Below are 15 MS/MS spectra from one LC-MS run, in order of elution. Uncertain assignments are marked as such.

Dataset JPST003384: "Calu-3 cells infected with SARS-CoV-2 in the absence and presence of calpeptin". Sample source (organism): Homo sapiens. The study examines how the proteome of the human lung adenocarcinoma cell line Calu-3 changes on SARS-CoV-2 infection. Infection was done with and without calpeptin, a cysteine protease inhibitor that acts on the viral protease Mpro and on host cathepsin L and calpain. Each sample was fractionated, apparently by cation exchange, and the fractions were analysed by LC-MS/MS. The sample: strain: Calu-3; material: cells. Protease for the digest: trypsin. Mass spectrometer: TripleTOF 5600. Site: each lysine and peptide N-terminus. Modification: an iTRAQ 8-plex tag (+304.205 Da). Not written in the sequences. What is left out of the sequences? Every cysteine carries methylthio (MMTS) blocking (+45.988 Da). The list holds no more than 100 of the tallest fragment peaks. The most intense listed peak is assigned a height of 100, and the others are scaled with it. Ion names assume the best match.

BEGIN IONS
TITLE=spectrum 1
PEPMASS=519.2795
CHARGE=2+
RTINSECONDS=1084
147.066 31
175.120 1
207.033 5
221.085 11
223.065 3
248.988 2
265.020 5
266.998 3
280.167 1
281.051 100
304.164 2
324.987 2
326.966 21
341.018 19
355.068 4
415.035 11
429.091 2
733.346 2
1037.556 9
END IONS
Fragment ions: y1 175.120; y2 304.164; parent 1037.556
Candidates:
1. SAAAEER | 0.90
Order taken from the database: S1-E5

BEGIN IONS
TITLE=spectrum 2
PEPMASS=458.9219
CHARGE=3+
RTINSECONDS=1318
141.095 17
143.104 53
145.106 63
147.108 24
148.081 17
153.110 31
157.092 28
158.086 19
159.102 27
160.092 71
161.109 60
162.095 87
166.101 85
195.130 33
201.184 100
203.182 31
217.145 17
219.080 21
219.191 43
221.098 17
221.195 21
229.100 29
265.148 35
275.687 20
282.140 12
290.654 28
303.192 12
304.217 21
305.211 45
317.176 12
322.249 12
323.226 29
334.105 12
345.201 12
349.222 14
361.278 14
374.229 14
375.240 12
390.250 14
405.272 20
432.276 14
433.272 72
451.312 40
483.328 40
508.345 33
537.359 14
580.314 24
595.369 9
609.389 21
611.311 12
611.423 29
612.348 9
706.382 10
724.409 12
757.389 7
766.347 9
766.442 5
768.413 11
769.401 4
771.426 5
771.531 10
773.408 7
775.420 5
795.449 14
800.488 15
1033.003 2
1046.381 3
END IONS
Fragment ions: intact tag 305.211; a1 405.272; b1 433.272; y1 451.312; y2 508.345; b2 580.314; y3 609.389; y4 724.409; y5 795.449
Candidates:
1. QM[Oxidation]ADTGK | 0.90
Order taken from the database: none

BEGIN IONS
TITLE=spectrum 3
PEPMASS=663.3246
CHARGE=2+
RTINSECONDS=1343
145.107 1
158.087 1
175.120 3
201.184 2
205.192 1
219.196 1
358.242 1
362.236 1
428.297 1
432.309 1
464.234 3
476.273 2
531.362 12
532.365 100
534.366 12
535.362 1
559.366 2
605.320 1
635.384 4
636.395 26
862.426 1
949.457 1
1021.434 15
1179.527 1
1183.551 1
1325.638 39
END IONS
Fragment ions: y1 175.120; b1 362.236; y4 464.234; b2 476.273; b3 605.320; b5 862.426; b6 949.457
Candidates:
1. GNEQESMAR | 0.90
Order taken from the database: Q4-E5, M7-A8

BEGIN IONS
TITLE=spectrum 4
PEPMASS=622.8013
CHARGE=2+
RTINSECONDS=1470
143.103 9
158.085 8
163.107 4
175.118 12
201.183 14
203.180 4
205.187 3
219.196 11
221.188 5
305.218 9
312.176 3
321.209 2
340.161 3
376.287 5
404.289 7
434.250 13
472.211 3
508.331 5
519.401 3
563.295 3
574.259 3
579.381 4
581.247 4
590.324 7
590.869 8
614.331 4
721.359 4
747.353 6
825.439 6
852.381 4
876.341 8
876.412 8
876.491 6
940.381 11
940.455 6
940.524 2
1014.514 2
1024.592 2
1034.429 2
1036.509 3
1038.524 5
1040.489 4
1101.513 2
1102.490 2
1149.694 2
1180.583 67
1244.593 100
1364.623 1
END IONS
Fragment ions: y1 175.118; b1 434.250; b2 563.295; y5 581.247; b4 721.359
Candidates:
1. EETGMAM[Oxidation]R | 0.45
2. EETGM[Oxidation]AMR | 0.45

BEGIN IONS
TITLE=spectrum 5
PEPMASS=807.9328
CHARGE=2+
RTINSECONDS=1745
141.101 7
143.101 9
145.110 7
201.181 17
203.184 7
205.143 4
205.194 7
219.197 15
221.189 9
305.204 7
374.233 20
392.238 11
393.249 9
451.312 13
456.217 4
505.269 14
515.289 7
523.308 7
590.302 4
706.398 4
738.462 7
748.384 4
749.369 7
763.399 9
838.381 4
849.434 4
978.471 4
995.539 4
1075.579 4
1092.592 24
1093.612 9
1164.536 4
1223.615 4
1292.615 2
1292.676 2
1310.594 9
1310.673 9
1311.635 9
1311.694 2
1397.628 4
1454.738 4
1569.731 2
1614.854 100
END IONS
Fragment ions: b1 392.238; y1 451.312; b2-H2O 505.269; b4 749.369; b6 978.471; y6 995.539; y7 1092.592; b8 1164.536; y8 1223.615
Candidates:
1. SMPEQTGEK | 0.99
Order taken from the database: Q5-T6, G7-E8

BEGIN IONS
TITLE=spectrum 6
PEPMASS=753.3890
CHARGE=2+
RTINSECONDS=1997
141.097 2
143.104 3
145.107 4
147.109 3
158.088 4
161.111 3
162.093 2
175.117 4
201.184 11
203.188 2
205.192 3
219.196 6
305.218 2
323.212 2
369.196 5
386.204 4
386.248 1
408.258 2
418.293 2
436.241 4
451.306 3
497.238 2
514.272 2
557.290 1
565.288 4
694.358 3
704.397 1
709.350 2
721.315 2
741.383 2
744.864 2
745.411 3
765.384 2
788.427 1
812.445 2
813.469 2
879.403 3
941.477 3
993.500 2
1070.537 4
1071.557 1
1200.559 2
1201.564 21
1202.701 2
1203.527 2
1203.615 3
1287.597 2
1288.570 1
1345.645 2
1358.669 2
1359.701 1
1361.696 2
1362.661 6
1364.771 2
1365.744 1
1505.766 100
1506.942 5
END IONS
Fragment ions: y1 175.117; a1 408.258; y4-NH3 497.238; y4 514.272; b2 565.288; parent-NH3 2+ 744.864; b4 765.384; y7 812.445; b5 879.403; y8 941.477; y9 1070.537; parent 1505.766
Candidates:
1. MEEANIQPNR | 0.90
Order taken from the database: Q7-N9

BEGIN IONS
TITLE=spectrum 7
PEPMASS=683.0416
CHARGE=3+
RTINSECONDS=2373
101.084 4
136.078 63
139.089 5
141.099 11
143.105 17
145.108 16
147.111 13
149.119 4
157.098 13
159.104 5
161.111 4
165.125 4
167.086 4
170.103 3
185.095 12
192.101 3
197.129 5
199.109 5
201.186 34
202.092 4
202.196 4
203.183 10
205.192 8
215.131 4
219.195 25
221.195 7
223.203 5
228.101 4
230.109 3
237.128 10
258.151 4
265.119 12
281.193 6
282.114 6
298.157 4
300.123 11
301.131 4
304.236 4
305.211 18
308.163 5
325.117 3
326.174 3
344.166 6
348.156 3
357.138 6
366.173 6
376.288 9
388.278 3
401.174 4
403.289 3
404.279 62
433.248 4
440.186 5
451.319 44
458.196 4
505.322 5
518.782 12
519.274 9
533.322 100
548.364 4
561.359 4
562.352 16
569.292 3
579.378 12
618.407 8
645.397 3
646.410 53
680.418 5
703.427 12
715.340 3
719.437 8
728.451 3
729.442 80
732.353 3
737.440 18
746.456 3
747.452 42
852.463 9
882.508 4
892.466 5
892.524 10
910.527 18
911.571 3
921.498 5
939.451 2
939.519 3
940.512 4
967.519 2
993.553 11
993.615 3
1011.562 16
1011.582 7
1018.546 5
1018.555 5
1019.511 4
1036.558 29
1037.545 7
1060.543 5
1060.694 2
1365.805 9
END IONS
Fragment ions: Imm-Y 136.078; int(TP) 199.109; int(TY) 265.119; intact tag 305.211; int(PSDG) 357.138; a1 376.288; b1 404.279; y1 451.319; a2 505.322; y7 2+ 518.782; b2 533.322; y2-NH3 562.352; y2 579.378; a3 618.407; b3 646.410; y3 680.418; y4-H2O 719.437; b4-H2O 729.442; y4 737.440; b4 747.452; y5 852.463; b5-H2O 892.524; b5 910.527; y6-H2O 921.498; y6 939.519; b6-H2O 993.553; b6 1011.562; y7-H2O 1018.546; y7-NH3 1019.511; y7 1036.558
Candidates:
1. VEITYTPSDGTQK | 0.99
Order taken from the database: none

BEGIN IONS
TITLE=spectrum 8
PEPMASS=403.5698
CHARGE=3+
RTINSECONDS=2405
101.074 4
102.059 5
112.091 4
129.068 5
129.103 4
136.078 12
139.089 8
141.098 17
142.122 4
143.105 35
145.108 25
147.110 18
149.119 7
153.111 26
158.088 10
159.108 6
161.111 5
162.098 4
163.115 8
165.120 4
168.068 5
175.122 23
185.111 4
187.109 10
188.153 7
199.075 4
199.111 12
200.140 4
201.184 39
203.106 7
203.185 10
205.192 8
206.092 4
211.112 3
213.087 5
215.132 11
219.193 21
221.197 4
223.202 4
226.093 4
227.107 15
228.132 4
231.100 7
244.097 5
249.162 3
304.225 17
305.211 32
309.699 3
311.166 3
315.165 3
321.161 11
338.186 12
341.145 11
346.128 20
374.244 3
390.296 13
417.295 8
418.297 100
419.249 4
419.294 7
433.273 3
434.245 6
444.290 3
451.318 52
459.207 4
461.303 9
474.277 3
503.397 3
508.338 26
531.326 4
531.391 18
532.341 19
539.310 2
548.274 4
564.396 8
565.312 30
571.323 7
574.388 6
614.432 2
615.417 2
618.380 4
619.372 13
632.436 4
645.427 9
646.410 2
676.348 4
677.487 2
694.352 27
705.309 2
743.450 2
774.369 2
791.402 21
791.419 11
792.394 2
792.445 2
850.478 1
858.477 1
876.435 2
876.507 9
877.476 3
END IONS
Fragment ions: Imm-Y 136.078; y1 175.122; intact tag 305.211; y2-NH3 321.161; y2 338.186; int(PEN) 341.145; a1 390.296; b1 418.297; y3-NH3 434.245; y4-NH3 548.274; y4 565.312; y5-H2O 676.348; y5 694.352; y6-NH3 774.369; y6 791.402
Candidates:
1. IPENIYR | 0.95
Order taken from the database: N4-I5

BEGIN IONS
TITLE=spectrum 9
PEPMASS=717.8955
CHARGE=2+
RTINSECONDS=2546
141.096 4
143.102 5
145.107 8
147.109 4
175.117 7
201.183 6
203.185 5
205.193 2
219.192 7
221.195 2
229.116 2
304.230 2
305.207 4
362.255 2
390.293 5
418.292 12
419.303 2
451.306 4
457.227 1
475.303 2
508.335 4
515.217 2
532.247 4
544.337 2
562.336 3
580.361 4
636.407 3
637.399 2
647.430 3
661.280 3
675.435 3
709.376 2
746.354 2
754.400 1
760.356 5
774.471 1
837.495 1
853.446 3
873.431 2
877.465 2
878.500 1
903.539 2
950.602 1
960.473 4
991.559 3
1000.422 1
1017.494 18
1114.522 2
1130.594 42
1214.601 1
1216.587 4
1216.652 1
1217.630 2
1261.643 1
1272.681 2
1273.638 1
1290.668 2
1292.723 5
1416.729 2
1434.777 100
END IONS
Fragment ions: y1 175.117; a1 390.293; b1 418.292; y4-NH3 515.217; y4 532.247; b3-H2O 544.337; y5 661.280; b4 675.435; parent-NH3 2+ 709.376; y6 760.356; y7 873.431; b6 903.539; y8 960.473; y9 1017.494; parent 1434.777
Candidates:
1. LGSLVENNER | 0.99
Order taken from the database: N7-E9

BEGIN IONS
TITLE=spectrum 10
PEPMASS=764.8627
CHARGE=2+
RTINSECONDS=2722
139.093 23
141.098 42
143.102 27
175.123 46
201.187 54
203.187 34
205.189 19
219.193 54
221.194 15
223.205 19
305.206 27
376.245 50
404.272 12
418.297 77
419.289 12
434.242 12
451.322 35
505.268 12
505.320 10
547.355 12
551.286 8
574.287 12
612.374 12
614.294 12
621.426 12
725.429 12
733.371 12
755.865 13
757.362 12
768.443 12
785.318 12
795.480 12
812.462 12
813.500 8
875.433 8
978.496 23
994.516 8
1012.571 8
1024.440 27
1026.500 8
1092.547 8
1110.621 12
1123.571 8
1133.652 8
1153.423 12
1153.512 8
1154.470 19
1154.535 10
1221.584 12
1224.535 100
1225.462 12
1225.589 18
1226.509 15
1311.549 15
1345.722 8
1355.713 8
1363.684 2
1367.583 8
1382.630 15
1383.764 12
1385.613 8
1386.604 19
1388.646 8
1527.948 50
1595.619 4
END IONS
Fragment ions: b1 376.245; y5-NH3 614.294; parent-H2O 2+ 755.865; b4 785.318; y7 875.433; y8 1024.440; b7 1154.535; b8 1225.589
Candidates:
1. AECMLQQAER | 0.90
Order taken from the database: L5-Q7, E9-R10

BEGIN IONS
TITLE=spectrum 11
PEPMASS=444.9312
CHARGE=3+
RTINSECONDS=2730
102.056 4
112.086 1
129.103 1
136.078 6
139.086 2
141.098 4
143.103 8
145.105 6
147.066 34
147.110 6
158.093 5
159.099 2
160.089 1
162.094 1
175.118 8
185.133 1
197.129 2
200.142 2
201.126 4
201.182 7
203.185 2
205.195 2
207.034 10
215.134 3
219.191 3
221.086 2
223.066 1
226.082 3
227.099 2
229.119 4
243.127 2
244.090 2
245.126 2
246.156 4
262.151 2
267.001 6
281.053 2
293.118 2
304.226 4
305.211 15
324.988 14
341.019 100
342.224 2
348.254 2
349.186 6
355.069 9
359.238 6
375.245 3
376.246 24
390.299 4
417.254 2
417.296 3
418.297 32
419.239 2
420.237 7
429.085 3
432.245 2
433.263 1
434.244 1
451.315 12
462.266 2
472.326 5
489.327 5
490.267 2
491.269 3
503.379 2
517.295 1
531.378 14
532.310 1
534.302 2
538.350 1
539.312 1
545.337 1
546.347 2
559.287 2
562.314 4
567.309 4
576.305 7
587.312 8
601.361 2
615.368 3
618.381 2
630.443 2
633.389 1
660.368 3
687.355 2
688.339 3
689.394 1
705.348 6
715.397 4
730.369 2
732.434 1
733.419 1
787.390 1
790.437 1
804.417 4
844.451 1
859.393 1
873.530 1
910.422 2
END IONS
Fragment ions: Imm-R-NH3 112.086; y1-NH3 158.093; y1 175.118; y2 246.156; intact tag 305.211; a1 348.254; y3 359.238; b1 376.246; y4 472.326; b2 489.327; y5 601.361; b3 618.381; y6 715.397; b4 732.434; y7 844.451
Candidates:
1. AIENELLAR | 0.90
Order taken from the database: none
Probably co-isolated: LIVENLSSR, 3+, precursor 445.60. Ions: y2 262.151; y4 462.266; b2 531.378; y5 576.305; b3 630.443; y6 705.348; y7 804.417; b5 873.530

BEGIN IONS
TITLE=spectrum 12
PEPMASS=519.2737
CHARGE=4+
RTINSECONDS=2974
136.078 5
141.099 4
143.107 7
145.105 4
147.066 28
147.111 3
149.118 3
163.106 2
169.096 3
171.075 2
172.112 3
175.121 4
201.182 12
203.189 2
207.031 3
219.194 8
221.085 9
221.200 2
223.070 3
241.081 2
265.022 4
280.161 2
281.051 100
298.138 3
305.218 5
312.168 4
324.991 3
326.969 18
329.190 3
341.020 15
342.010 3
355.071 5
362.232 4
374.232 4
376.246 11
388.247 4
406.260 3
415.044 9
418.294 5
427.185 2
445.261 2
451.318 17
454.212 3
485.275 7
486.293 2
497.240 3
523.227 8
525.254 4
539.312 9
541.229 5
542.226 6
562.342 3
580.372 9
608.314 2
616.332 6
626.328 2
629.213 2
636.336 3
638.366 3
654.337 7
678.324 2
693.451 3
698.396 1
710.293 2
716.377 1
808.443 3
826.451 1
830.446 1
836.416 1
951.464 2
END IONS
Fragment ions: y4-NH3 2+ 388.247; y1 451.318; b1 454.212; b2-H2O 523.227; y2-H2O 562.342; y2 580.372; a3 626.328; b3 654.337; y3 693.451; b6 951.464
Candidates:
1. CSLPAEEDSVLEK | 0.90
Order taken from the database: S2-L3, P4-E6, E7-V10

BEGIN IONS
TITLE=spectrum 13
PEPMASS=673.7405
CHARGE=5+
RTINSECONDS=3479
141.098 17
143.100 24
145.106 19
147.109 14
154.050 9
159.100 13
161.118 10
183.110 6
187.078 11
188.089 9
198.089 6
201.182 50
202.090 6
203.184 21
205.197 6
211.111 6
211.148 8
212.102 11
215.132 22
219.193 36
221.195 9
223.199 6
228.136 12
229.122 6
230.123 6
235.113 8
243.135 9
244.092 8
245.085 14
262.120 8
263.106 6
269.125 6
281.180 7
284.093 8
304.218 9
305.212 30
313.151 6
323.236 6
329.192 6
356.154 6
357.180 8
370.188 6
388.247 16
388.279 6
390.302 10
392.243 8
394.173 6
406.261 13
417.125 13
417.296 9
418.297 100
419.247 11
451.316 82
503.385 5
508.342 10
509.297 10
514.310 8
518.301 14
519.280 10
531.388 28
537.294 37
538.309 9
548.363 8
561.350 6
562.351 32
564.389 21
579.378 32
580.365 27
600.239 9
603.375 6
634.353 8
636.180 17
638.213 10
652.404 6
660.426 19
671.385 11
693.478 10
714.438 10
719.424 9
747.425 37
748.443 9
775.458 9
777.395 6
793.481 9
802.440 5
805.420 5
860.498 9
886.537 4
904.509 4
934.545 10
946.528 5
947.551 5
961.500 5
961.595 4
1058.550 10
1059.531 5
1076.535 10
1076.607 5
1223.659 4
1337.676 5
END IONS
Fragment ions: int(GDA) 244.092; intact tag 305.212; int(LGDA) 357.180; y4-H2O 2+ 388.247; a1 390.302; int(DGED) 417.125; b1 418.297; y1 451.316; a2 503.385; b2 531.388; y2-NH3 562.351; y2 579.378; b3 660.426; b4 775.458; b6 961.500; b7-H2O 1058.550; b7 1076.535; b9 1337.676
Candidates:
1. LLEDGEDFNLGDALDSSNSM[Oxidation]QTIQK | 0.90
Order taken from the database: G5-E6, F8-N9, L10-I23

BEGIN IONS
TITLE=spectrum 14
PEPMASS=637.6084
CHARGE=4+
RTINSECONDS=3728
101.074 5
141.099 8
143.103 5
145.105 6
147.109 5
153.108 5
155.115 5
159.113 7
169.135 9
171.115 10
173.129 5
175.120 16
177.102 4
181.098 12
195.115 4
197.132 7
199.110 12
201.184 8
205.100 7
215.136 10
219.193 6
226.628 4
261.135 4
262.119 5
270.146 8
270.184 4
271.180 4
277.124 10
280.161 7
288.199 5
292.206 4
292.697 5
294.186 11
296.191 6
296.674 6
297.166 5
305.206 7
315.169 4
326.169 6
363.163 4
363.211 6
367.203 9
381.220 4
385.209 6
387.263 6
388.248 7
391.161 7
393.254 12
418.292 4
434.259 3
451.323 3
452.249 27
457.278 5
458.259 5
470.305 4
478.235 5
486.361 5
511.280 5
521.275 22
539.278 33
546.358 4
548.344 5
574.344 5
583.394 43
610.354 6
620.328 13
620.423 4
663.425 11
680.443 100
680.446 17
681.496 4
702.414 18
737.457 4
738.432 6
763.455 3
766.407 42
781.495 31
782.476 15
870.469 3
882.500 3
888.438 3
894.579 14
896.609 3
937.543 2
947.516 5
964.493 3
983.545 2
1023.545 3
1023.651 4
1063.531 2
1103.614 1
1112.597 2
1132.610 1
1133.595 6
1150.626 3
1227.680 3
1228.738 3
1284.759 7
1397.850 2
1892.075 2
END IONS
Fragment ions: y1 175.120; int(GGF) 262.119; y2-NH3 271.180; y2 288.199; int(SVQ) 315.169; int(PTVS) 385.209; int(GGFE) 391.161; int(PPVV) 393.254; b1 452.249; a2 511.280; b2-H2O 521.275; b2 539.278; y5 583.394; a3 610.354; y6-NH3 663.425; y6 680.446; b4-CH4SO 702.414; b4 766.407; y7 781.495; y17-H2O 2+ 882.500; y8 894.579; b8-H2O 1132.610; b8-NH3 1133.595; y18-H2O 1892.075
Candidates:
1. M[Oxidation]SVQPTVSLGGFEITPPVVLR | 0.99
Order taken from the database: V3-Q4, P5-E13, P17-V19

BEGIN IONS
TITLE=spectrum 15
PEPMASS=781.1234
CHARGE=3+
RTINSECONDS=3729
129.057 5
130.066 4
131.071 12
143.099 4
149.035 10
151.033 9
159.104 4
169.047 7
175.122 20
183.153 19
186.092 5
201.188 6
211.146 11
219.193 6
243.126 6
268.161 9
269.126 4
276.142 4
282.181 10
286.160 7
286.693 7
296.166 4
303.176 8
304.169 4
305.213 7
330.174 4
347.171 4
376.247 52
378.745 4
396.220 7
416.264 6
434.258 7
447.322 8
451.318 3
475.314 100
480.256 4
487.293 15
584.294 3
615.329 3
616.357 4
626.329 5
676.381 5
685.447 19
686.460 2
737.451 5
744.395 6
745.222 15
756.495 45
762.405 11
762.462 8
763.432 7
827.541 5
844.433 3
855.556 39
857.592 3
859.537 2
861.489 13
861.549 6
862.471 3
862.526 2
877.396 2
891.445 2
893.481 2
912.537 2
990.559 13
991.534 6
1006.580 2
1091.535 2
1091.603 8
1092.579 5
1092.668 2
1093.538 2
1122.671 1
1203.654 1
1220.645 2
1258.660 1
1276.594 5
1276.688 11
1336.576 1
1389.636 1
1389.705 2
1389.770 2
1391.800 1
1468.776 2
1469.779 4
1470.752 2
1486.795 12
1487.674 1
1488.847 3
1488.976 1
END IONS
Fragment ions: y1 175.122; int(PLA) 282.181; y2 303.176; intact tag 305.213; int(FQA) 347.171; b1 376.247; int(PLGQ) 396.220; y3 416.264; a2 447.322; b2 475.314; y4 487.293; b4 685.447; b5 756.495; b6 855.556; y7 861.489; y9 1091.603; y11-H2O 1258.660; y11 1276.688; y12 1389.770; y13-H2O 1468.776; y13-NH3 1469.779; y13 1486.795
Candidates:
1. AVPLAVPLGQTEVFQALQR | 0.99
Order taken from the database: P3-L4, G9-Q10, T11-E12, V13-Q15